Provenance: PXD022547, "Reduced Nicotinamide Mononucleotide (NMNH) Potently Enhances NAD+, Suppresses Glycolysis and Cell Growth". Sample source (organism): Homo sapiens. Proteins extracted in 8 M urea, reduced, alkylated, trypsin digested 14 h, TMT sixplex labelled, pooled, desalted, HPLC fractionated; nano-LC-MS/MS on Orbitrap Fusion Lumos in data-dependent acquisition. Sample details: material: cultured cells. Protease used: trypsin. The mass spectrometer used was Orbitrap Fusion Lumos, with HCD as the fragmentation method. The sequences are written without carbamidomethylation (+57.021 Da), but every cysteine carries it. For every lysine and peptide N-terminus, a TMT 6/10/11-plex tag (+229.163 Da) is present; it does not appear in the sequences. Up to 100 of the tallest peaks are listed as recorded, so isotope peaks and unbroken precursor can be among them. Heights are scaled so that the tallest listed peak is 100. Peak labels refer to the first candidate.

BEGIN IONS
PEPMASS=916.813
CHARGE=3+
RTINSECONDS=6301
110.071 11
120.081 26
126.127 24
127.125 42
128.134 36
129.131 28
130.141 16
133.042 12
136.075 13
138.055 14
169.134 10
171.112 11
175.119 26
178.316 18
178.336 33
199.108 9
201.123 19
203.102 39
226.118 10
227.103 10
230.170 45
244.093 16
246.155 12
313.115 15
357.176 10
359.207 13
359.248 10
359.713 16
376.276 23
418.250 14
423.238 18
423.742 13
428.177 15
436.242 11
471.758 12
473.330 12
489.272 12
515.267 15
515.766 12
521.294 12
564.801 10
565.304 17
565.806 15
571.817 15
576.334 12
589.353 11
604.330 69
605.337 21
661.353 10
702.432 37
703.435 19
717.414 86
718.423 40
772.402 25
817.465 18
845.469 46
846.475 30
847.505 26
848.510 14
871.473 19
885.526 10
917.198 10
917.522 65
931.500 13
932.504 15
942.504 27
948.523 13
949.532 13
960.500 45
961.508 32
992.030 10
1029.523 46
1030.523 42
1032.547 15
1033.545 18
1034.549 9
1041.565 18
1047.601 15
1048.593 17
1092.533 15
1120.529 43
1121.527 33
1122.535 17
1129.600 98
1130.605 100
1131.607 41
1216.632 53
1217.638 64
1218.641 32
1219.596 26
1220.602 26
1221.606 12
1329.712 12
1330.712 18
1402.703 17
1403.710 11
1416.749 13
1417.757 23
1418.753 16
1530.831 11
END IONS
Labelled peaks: 175.119 y1 | 246.155 y2 | 589.353 y5 | 702.432 y6 | 817.465 y7 | 931.500 y8 | 1032.547 y9 | 1129.600 y10 | 565.304 y10++ | 1216.632 y11 | 1329.712 y12 | 1416.749 y13 | 418.250 b2 | 604.330 b3 | 717.414 b4 | 845.469 b5 | 960.500 b6 | 1120.529 b7 | 1219.596 b8 | 576.334 a3 | 932.504 a6 | 1092.533 a7 | 357.176 internal LQD | 428.177 internal PTND | 133.042 C(cam) immonium | 230.170 intact tag | 126.127 reporter | 127.125 reporter | 128.134 reporter | 129.131 reporter | 130.141 reporter | 565.806 y10++ isotope | 605.337 b3 isotope | 703.435 y6 isotope | 718.423 b4 isotope | 846.475 b5 isotope | 961.508 b6 isotope | 1033.545 y9 isotope | 1034.549 y9 2nd isotope | 1121.527 b7 isotope | 1122.535 b7 2nd isotope | 1130.605 y10 isotope | 1131.607 y10 2nd isotope | 1217.638 y11 isotope | 1218.641 y11 2nd isotope | 1220.602 b8 isotope | 1221.606 b8 2nd isotope | 1330.712 y12 isotope
Candidate peptides:
1. TSWLQDCVLSLSPTNDLMVIAR	confident
PTMs: only the fixed ones
Elemental formula: C117[13C]4H199N30[15N]O37S2
Monoisotopic mass: 2747.4189 Da
Explained intensity: 61%
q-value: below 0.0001
Protein match: Rab3 GTPase-activating protein non-catalytic subunit (RAB3GAP2, Q9H2M9)
Position in protein: 72-93
Protein's organism: Homo sapiens